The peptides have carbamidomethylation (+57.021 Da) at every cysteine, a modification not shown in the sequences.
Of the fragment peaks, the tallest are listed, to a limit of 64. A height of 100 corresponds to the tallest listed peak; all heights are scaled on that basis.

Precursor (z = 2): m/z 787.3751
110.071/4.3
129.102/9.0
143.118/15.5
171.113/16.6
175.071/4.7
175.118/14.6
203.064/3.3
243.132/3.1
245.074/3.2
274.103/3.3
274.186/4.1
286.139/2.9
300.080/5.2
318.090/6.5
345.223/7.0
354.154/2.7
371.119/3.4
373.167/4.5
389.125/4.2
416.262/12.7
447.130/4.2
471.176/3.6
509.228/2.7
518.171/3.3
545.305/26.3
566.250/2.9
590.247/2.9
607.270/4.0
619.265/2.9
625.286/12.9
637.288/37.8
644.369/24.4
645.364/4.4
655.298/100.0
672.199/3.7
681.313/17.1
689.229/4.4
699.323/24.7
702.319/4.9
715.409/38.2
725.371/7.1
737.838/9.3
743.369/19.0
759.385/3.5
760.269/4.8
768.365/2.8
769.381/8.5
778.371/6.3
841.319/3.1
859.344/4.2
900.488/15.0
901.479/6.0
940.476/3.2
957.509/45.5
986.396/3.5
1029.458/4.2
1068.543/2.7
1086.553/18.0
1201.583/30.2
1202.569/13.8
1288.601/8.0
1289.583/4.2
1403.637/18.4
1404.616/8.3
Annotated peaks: a2 143.118 | b2 171.113 | int. N[+0.9840]S-CO 175.071 | y1 175.118 | int. N[+0.9840]S 203.064 | int. DE 245.074 | int. AN[+0.9840]S 274.103 | y2 274.186 | b3 286.139 | int. N[+0.9840]SD-H2O 300.080 | int. N[+0.9840]SD 318.090 | y3 345.223 | b4 373.167 | y4 416.262 | b5-NH3 471.176 | y5 545.305 | y6 644.369 | y14++ 702.319 | y7 715.409 | y15++ 737.838 | precursor-H2O++ 778.371 | b9-H2O 841.319 | b9 859.344 | y9 900.488 | y10-NH3 940.476 | y10 957.509 | b11 1029.458 | y11-H2O 1068.543 | y11 1086.553 | y12 1201.583 | y13 1288.601 | y14 1403.637
Best candidate: VAN[+0.9840]SDEGNAAVEAAVR
Conf.: 99%
Competing matches: nothing close
Molecular formula: C63H104N20O27 | Calculated monoisotopic mass: 1572.7380 Da | Share of listed intensity explained: 52% | Bond coverage: 14 of 15 | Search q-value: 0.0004 | Measured neutral mass: 1572.736 Da

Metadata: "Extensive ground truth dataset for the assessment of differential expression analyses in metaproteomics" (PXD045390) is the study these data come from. The digestion used trypsin. Setup: Orbitrap Exploris 480, HCD.